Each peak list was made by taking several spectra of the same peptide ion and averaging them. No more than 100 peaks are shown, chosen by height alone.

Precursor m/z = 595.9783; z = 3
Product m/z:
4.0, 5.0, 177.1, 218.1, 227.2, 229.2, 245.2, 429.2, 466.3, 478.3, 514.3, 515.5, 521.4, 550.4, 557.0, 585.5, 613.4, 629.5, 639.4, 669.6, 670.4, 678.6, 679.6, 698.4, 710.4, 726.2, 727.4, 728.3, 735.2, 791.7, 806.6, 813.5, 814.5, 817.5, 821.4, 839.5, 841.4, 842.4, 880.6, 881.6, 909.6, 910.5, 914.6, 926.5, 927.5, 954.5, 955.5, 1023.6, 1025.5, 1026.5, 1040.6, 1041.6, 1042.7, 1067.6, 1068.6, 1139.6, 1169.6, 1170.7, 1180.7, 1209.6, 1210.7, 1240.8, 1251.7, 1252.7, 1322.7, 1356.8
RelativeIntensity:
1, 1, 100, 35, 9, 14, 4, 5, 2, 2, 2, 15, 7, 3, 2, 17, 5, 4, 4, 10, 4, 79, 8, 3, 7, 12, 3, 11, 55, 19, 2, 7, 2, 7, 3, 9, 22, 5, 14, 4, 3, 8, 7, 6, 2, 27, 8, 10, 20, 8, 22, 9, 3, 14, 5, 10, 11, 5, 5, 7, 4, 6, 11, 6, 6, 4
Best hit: GFLLDAEC[+57.0215]DHLIALAK
Match probability: 0.99
Alternatives: none
Modifications: carbamidomethylation on C8 | Molecular formula: C80H128N20O24S | Calculated mass: 1784.9131 Da | Intensity explained: 57% | Residues the ladder does not order: G1-F2, D9-L11, I12-L14, A15-K16
Annotation: a2 = 177.1 | y2 = 218.1 | y5 = 515.5 | y10^2 = 585.5 | y12-H2O^2 = 669.6 | y12^2 = 678.6 | b13^2 or b7-H2O = 728.3 | y13^2 = 735.2 | y14^2 = 791.7 | y8 = 880.6 | y8 isotope = 881.6 | y9-NH3 = 1023.6 | y9 = 1040.6 | y9 isotope = 1041.6 | y10 = 1169.6 | y10 isotope = 1170.7 | y11 = 1240.8

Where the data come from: The sample under study is from Zea mays. The data were collected using HCD fragmentation. The fragment scans are low resolution (about ±0.5 m/z).